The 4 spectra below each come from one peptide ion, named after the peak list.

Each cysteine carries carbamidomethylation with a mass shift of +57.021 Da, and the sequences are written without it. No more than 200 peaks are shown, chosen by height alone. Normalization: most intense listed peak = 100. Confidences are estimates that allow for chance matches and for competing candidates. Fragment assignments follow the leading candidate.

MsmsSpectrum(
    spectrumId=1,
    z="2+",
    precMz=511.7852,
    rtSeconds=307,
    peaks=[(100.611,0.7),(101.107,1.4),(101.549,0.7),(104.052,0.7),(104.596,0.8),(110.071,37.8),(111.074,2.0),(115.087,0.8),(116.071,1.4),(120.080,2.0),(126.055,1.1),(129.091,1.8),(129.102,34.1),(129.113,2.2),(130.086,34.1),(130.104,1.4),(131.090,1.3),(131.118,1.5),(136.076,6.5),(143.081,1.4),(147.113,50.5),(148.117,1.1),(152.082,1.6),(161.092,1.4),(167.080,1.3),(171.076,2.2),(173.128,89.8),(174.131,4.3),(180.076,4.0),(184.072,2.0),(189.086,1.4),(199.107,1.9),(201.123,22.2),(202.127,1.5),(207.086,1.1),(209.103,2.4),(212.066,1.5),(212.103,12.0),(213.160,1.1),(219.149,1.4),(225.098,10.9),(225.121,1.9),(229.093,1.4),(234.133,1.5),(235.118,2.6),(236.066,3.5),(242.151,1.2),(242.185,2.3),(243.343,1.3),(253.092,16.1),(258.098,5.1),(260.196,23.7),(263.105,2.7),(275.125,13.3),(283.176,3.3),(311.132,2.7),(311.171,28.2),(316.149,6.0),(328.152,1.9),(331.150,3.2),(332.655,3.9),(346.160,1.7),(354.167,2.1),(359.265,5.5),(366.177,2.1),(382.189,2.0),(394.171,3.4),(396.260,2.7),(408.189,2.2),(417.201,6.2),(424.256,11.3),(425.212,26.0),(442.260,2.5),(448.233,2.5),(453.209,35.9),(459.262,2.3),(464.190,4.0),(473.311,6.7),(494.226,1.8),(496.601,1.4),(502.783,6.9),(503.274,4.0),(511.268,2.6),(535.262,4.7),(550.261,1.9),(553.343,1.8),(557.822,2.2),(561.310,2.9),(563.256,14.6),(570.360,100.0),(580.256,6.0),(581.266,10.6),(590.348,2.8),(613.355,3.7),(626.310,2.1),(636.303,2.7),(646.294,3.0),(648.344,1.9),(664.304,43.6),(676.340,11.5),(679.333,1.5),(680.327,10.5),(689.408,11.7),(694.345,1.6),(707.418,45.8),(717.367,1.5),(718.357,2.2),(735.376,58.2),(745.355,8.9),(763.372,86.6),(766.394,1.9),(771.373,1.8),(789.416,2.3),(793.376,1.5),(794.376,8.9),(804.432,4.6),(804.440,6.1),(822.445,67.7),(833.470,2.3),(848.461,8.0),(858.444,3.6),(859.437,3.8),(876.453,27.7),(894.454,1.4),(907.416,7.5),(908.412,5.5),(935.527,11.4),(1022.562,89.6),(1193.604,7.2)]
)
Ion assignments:
147.113 y1
260.196 y2
359.265 y3
473.311 y4
570.360 y5
707.418 y6
822.445 y7
935.527 y8
201.123 b2
316.149 b3
453.209 b4
550.261 b5
664.304 b6
332.655 b6++
763.372 b7
382.189 b7++
876.453 b8
129.102 y1-H2O
130.086 y1-NH3
242.185 y2-H2O
804.440 y7-H2O
459.262 y8-H2O++
646.294 b6-H2O
745.355 b7-H2O
858.444 b8-H2O
859.437 b8-NH3
173.128 a2
425.212 a4
735.376 a7
848.461 a8
502.783 p-H2O++
503.274 p-NH3++
1022.562 p
212.103 internal PN
213.160 internal VL
225.098 internal DH-CO
235.118 internal HP
253.092 internal DH
311.171 internal PNV
366.177 internal LDH
424.256 internal PNVL
448.233 internal HPNV
464.190 internal DHPN
101.107 K immonium
110.071 H immonium
111.074 H immonium 13C
130.104 y1-H2O 13C
131.090 y1-NH3 13C
148.117 y1 13C
174.131 a2 13C
202.127 b2 13C
Candidate: SLDHPNVLK - very strong
PTMs: none
Elemental formula: C45H75N13O14

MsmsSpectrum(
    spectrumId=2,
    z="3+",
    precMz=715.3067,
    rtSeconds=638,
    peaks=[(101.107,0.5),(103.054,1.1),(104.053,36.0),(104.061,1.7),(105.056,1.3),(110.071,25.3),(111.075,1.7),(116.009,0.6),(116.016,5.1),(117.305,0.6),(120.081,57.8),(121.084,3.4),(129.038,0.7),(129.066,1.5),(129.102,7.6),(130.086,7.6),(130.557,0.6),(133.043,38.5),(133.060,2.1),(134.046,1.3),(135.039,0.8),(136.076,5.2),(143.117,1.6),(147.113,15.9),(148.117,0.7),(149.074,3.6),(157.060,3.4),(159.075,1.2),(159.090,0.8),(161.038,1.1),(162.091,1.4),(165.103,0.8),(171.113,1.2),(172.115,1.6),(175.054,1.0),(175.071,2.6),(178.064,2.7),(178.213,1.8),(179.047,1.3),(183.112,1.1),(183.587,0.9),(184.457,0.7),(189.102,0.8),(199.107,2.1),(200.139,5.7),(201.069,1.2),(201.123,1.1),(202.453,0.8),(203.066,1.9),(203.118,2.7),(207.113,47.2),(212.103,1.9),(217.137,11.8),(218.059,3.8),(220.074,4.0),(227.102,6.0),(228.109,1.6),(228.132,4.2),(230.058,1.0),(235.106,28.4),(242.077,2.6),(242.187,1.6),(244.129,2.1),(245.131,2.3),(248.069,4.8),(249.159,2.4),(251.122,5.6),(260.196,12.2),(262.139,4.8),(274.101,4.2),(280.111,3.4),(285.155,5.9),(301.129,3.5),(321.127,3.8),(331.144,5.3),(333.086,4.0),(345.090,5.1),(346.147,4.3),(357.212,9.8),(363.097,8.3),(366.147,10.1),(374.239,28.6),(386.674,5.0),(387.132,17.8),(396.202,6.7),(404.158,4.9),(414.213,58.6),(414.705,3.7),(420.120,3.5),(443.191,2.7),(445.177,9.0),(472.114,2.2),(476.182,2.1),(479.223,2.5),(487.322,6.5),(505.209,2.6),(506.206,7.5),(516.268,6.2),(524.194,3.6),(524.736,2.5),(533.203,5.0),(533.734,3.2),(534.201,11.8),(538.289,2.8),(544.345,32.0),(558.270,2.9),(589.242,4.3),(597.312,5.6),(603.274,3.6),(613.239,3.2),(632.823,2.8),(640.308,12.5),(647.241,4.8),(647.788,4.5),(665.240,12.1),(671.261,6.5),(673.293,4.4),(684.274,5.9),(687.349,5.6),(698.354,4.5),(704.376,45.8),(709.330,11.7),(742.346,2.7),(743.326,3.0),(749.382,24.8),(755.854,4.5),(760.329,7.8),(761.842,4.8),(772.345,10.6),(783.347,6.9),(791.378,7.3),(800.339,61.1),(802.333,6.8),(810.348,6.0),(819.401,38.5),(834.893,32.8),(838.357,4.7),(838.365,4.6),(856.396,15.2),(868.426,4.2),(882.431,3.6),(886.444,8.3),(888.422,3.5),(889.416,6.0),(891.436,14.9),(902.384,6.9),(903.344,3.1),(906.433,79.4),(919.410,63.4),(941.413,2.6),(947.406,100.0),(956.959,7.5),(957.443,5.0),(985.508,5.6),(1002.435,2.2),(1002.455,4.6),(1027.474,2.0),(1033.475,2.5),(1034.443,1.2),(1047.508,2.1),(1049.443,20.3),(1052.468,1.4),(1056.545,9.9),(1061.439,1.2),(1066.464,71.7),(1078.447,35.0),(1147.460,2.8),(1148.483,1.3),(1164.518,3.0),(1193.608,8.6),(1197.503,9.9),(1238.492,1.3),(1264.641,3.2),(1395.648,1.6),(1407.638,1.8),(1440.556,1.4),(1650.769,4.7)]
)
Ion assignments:
147.113 y1
260.196 y2
374.239 y3
487.322 y4
544.345 y5
704.376 y6
819.401 y7
906.433 y8
1066.464 y9
533.734 y9++
1197.503 y10
414.213 b3
640.308 b5
800.339 b6
947.406 b7
1078.447 b8
129.102 y1-H2O
130.086 y1-NH3
242.187 y2-H2O
357.212 y3-NH3
687.349 y6-NH3
888.422 y8-H2O
1049.443 y9-NH3
524.736 y9-H2O++
396.202 b3-H2O
249.159 a2
772.345 a6
919.410 a7
143.117 internal GL-CO
171.113 internal GL
175.071 internal SD-CO
199.107 internal PE-CO
200.139 internal LN-CO
203.066 internal SD
218.059 internal CG
220.074 internal CS-CO
227.102 internal PE
228.132 internal LN
230.058 internal CS-H2O
248.069 internal CS
285.155 internal GLN
301.129 internal YH
331.144 internal CGL
333.086 internal DCG
363.097 internal CSD
387.132 internal PEC
420.120 internal SDCG
524.194 internal HPEC
534.201 internal PECF
665.240 internal PECFM
101.107 K immonium
104.053 M immonium
110.071 H immonium
120.081 F immonium
133.043 C(cam) immonium
136.076 Y immonium
105.056 M immonium 13C
111.075 H immonium 13C
121.084 F immonium 13C
134.046 C(cam) immonium 13C
148.117 y1 13C
Candidate: LYHPECFMCSDCGLNLK - very strong
PTMs: only the fixed ones
Elemental formula: C91H138N24O28S4

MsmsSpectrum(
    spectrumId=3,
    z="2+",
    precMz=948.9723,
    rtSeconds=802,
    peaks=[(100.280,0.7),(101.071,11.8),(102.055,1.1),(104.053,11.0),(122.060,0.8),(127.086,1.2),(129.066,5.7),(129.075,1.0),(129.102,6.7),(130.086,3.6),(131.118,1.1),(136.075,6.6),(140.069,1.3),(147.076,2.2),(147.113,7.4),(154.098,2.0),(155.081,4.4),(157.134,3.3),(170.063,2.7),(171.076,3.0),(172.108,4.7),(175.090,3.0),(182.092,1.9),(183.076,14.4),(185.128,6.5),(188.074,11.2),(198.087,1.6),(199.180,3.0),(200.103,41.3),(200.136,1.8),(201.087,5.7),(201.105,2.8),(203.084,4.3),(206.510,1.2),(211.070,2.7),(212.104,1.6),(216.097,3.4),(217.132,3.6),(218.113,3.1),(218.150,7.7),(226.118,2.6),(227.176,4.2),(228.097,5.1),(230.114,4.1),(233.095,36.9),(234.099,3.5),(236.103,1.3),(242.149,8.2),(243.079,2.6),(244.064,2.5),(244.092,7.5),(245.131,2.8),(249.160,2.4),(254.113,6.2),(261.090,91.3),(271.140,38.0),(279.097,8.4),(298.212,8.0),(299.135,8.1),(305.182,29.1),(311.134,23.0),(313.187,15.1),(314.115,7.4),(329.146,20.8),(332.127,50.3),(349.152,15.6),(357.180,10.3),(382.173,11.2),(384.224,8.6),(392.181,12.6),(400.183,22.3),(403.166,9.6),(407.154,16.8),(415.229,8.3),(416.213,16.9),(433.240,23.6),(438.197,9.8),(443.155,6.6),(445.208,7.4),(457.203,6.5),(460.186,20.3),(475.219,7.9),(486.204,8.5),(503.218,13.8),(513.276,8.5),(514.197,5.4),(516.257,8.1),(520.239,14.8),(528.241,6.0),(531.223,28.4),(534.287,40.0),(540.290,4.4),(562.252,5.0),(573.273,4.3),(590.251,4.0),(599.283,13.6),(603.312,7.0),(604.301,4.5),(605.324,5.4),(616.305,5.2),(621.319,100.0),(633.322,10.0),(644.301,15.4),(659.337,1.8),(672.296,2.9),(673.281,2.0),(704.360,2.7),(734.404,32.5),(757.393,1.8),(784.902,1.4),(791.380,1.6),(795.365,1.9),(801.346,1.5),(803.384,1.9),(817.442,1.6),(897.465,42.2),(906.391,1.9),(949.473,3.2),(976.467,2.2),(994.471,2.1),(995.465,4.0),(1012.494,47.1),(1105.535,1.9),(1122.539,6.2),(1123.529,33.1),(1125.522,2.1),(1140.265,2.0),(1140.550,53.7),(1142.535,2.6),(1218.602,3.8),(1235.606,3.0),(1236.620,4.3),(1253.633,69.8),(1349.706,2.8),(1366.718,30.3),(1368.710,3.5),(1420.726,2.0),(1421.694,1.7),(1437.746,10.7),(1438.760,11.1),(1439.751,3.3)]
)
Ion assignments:
147.113 y1
218.150 y2
305.182 y3
433.240 y4
534.287 y5
621.319 y6
734.404 y7
897.465 y8
1012.494 y9
1140.550 y10
1253.633 y11
1366.718 y12
1437.746 y13
261.090 b2
332.127 b3
460.186 b4
531.223 b5
644.301 b6
757.393 b7
129.102 y1-H2O
130.086 y1-NH3
415.229 y4-H2O
416.213 y4-NH3
603.312 y6-H2O
995.465 y9-NH3
1122.539 y10-H2O
1123.529 y10-NH3
1420.726 y13-NH3
243.079 b2-H2O
314.115 b3-H2O
443.155 b4-NH3
514.197 b5-NH3
233.095 a2
157.134 internal AL-CO
172.108 internal AQ-CO
183.076 internal EA-H2O
185.128 internal AL
198.087 internal QS-H2O
199.180 internal LL-CO
200.103 internal AQ
201.087 internal EA
212.104 internal TQ-H2O
216.097 internal QS
227.176 internal LL
230.114 internal TQ
242.149 internal LQ
244.092 internal QD
271.140 internal AQA
279.097 internal DY
298.212 internal ALL
311.134 internal EAQ-H2O
313.187 internal QAL
329.146 internal EAQ
384.224 internal AQAL
392.181 internal DYI
400.183 internal EAQA
407.154 internal QDY
520.239 internal LQDY
101.071 Q immonium
102.055 E immonium
104.053 M immonium
136.075 Y immonium
201.105 internal AQ 13C
234.099 a2 13C
1438.760 y13 13C
Candidate: MEAQALLQDYISTQSAK - very strong
PTMs: none
Elemental formula: C81H133N21O29S

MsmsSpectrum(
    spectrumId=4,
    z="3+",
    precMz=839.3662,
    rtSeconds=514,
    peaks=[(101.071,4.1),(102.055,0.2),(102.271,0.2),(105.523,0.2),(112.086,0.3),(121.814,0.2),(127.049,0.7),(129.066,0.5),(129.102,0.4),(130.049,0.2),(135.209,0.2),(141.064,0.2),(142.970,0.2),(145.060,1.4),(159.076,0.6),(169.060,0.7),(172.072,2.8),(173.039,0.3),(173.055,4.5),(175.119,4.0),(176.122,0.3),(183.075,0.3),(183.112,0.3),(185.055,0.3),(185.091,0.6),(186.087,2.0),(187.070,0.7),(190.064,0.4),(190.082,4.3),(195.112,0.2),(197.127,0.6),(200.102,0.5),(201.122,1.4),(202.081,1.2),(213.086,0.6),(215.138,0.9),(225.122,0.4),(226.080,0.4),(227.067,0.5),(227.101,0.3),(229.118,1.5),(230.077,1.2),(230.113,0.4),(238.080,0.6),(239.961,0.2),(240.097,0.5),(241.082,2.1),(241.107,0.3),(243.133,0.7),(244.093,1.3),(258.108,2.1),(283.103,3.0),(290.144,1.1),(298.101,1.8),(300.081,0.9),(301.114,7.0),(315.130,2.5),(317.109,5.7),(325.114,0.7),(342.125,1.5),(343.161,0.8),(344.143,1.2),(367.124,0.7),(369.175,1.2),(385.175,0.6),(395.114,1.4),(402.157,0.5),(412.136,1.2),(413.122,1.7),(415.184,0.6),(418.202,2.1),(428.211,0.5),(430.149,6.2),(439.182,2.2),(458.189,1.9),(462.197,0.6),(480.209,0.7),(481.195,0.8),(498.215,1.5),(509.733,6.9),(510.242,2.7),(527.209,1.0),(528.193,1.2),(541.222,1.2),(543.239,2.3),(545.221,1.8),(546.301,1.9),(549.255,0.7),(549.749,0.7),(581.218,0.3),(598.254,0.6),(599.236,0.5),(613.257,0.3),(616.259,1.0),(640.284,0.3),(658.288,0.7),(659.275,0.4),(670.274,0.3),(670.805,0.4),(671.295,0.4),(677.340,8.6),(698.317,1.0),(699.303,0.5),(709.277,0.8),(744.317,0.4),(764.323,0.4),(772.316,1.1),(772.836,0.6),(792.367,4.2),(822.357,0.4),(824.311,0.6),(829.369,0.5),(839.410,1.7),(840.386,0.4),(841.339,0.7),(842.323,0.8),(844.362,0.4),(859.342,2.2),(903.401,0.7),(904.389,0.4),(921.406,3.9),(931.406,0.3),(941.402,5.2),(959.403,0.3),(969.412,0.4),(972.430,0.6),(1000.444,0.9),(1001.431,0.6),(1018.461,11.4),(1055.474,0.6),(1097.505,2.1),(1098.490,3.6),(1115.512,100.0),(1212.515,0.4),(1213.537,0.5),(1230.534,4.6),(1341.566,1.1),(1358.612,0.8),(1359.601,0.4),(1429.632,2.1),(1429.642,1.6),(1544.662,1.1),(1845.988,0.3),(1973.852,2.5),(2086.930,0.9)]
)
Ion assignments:
175.119 y1
290.144 y2
418.202 y3
546.301 y4
677.340 y5
792.367 y6
921.406 y7
1018.461 y8
509.733 y8++
1115.512 y9
1230.534 y10
1358.612 y11
1429.642 y12
1544.662 y13
772.836 y13++
829.369 y14++
1973.852 y17
2086.930 y18
173.055 b2
301.114 b3
543.239 b5
744.317 b7
859.342 b8
972.430 b9
903.401 y7-H2O
904.389 y7-NH3
1000.444 y8-H2O
1001.431 y8-NH3
1097.505 y9-H2O
1098.490 y9-NH3
549.255 y9-H2O++
549.749 y9-NH3++
1341.566 y11-NH3
671.295 y11-NH3++
764.323 y13-NH3++
283.103 b3-H2O
841.339 b8-H2O
842.323 b8-NH3
145.060 a2
159.076 internal DA-CO
183.112 internal LS-H2O
185.091 internal DP-CO
186.087 internal GQ
187.070 internal DA
195.112 internal PP
200.102 internal AQ
201.122 internal LS
202.081 internal SN
213.086 internal DP
215.138 internal EL-CO
225.122 internal EL-H2O
227.101 internal PE
229.118 internal DL
230.077 internal ND
230.113 internal QE-CO
240.097 internal QE-H2O
243.133 internal EL
244.093 internal QD
258.108 internal QE
315.130 internal GQE
317.109 internal SND
343.161 internal NDL
344.143 internal DLD
415.184 internal DLDA
428.211 internal GQEL
439.182 internal DPPE
458.189 internal NDLD
698.317 internal PPEDMK
101.071 Q immonium
102.055 E immonium
112.086 R-NH3 immonium
176.122 y1 13C
Candidate: DGQELSNDLDAQDPPEDMKQDR - very strong
PTMs: none
Elemental formula: C100H158N30O44S

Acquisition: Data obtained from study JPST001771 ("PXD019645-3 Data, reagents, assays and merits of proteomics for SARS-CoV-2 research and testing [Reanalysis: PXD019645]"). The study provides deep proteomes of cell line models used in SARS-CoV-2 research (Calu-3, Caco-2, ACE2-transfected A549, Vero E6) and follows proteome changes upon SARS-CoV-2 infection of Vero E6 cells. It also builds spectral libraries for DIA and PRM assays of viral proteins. Protein digestion was performed with trypsin. Instrument = Orbitrap Fusion Lumos.